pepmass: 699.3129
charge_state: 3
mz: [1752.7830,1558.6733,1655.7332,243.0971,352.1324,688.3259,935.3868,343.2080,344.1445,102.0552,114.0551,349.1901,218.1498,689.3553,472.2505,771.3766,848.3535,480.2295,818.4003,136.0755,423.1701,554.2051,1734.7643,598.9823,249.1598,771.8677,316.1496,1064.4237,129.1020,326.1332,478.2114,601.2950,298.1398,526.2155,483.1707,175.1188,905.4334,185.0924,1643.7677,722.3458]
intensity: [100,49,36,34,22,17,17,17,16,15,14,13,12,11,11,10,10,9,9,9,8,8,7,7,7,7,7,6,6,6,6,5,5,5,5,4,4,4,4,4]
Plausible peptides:
1. [Acetyl]-AETPPPPTAGAESC[Carbamidomethyl]SEEPAR (prob. 99%)
Precursor mass error: +0.2 ppm
Bond coverage: 13 of 19
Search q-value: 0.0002
Organism: Homo sapiens
Peak identities: 102.0552 is imm E | 114.0551 is b1 | 175.1188 is y1 | 243.0971 is b2 | 298.1398 is internal-EPA | 316.1496 is a3 | 326.1332 is b3-H2O | 343.2080 is y3 | 344.1445 is b3 | 472.2505 is y4 | 601.2950 is y5 | 688.3259 is y6 | 848.3535 is y7 | 935.3868 is y8 | 1064.4237 is y9 | 1558.6733 is y15 | 1655.7332 is y16 | 1734.7643 is y17-H2O | 1752.7830 is y17

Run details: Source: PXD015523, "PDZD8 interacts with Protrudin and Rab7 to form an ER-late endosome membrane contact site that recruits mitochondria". Organism: Homo sapiens. The study identifies interaction partners of the ER protein PDZD8 and of Protrudin (ZFYVE27) to characterise an ER–late endosome membrane contact site. Endogenous proteins were immunoprecipitated from crosslinked HCT116 cells with anti-PDZD8 or anti-Protrudin antibodies, or without antibody as control, in three biological replicates each, and analysed by label-free mass spectrometry. The sample: strain: HCT116; material: cells; treatment: DSP crosslinking; extract: immunoprecipitation, on-bead tryptic digest. Digested with trypsin. For these measurements the instrument was Q Exactive Plus. Note that fragments of known charge are reported as if singly charged.